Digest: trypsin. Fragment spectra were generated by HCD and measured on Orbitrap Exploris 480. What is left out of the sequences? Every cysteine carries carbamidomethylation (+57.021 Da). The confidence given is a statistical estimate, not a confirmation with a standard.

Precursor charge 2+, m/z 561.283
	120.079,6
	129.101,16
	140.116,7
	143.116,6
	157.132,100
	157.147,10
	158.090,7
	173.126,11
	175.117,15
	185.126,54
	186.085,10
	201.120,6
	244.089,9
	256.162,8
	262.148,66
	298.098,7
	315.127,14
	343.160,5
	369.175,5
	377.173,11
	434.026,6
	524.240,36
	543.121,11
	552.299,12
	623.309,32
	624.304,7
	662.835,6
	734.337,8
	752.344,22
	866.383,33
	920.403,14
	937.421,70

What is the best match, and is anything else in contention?
AIANEVFDSR
Chance of being right: 99%

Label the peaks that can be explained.
157.132 (a2), 937.421 (y8), 262.148 (y2), 185.126 (b2), 524.240 (y4), 866.383 (y7), 623.309 (y5), 752.344 (y6), 175.117 (y1), 920.403 (y8-NH3), 315.127 (int ANE), 377.173 (y3), 186.085 (int AN), 244.089 (int NE), 734.337 (y6-H2O), 256.162 (b3), 158.090 (y1-NH3), 120.079 (imm. F)

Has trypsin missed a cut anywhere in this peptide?
No.

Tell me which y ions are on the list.
y1, y2, y3, y4, y5, y6, y7 and y8.

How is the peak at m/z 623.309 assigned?
The signal at m/z 623.309 corresponds to y5, namely the last 5 residues (VFDSR), charge 1+.

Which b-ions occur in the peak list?
b2 and b3.